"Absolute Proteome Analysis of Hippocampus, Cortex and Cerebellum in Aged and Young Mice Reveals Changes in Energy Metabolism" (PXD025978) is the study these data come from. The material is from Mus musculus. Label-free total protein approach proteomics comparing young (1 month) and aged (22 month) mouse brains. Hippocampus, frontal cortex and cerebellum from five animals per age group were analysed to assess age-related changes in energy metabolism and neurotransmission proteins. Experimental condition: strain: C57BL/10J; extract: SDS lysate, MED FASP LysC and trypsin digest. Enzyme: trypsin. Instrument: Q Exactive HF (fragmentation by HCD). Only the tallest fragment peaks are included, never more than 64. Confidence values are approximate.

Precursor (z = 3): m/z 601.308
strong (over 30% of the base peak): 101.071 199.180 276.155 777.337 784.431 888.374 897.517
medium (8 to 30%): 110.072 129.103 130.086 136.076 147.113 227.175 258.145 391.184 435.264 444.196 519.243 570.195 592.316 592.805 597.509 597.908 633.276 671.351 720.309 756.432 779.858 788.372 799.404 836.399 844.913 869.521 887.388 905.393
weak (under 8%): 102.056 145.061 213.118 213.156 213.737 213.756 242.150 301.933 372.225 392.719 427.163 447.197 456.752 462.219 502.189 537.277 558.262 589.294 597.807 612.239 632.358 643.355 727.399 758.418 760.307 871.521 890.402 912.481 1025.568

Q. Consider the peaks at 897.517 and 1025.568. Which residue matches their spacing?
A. Here the gap is 128.051, a match for glutamine (Q) with its residue mass of 128.059.

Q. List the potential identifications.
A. ILQRESGIQGSNGADEK [very high]

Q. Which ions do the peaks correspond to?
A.
| m/z | ion |
|---|---|
| 784.431 | b7 |
| 777.337 | y8 |
| 897.517 | b8 |
| 199.180 | a2 |
| 888.374 | y9-NH3 |
| 101.071 | Q immonium |
| 276.155 | y2 |
| 869.521 | a8 |
| 129.103 | y1-H2O |
| 788.372 | y15 2+ |
| 147.113 | y1 |
| 779.858 | y15-NH3 2+ |
| 258.145 | y2-H2O |
| 519.243 | y5 |
| 844.913 | y16 2+ |
| 444.196 | y9-H2O 2+ |
| 905.393 | y9 |
| 227.175 | b2 |
| 720.309 | y7 |
| 391.184 | y3 |
| 130.086 | y1-NH3 |
| 836.399 | y16-NH3 2+ |
| 756.432 | a7 |
| 887.388 | y9-H2O |
| 760.307 | y8-NH3 |
| 392.719 | b7 2+ |
| 462.219 | y4 |
| 102.056 | E immonium |
| 1025.568 | b9 |
| 145.061 | int. SG |
| 242.150 | int. LQ |

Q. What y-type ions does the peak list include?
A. y1, y2, y3, y4, y5, y7, y8, y9, y15 and y16.

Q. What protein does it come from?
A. Zinc transporter ZIP12 (Slc39a12, Q5FWH7), residues 186 to 202.

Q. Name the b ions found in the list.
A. b2, b7, b8 and b9.

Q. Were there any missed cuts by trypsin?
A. The chain stayed uncut after R4, which makes 1.